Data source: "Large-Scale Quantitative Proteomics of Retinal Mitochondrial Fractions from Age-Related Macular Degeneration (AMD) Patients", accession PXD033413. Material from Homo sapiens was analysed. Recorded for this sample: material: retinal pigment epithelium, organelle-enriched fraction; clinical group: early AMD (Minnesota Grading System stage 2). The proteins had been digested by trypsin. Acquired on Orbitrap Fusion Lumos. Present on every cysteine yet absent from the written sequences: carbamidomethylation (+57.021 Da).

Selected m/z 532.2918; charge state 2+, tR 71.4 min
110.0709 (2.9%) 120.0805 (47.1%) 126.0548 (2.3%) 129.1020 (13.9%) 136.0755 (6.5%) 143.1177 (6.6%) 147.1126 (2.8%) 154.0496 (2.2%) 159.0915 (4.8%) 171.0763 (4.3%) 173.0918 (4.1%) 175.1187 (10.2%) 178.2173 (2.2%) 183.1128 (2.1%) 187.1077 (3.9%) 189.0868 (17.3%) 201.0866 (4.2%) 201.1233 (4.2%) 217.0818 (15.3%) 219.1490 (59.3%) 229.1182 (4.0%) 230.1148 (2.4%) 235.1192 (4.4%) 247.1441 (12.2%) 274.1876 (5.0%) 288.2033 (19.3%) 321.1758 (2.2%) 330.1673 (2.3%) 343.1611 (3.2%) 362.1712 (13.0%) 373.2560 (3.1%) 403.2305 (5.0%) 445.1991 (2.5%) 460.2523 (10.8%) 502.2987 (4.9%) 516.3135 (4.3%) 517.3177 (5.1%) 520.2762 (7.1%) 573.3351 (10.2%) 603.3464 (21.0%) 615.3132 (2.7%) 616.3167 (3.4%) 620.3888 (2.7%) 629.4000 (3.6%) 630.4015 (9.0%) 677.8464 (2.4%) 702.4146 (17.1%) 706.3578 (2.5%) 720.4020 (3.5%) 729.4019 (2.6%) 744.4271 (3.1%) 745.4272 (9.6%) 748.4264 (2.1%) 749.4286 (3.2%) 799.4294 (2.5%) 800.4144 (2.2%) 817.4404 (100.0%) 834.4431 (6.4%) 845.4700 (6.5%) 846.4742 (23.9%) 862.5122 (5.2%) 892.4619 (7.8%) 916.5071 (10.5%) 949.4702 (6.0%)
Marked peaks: immonium F 120.0805 | y1 175.1187 | internal VT-H2O 183.1128 | internal VT 201.1233 | a2 219.1490 | b2 247.1441 | y2 274.1876 | internal VTE 330.1673 | b3 362.1712 | y3 373.2560 | y4 502.2987 | y5 603.3464 | y6 702.4146 | y7-H2O 799.4294 | y7-NH3 800.4144 | y7 817.4404 | y8 916.5071
Possible peptides:
1. FVDVTEVVR, 99%
Elemental formula: C48H78N12O15; Calculated monoisotopic mass: 1062.5710 Da; Explained intensity: 53%; Cleavages seen: 8 of 8; Precursor neutral mass: 1062.569 Da
Probably co-isolated: LDNFLGEVR/2 at m/z 531.78, with b2 229.1182 | b3 343.1611 | y3 403.2305 | y4 460.2523 | y5 573.3351 | y6 720.4020 | y7 834.4431 | y8 949.4702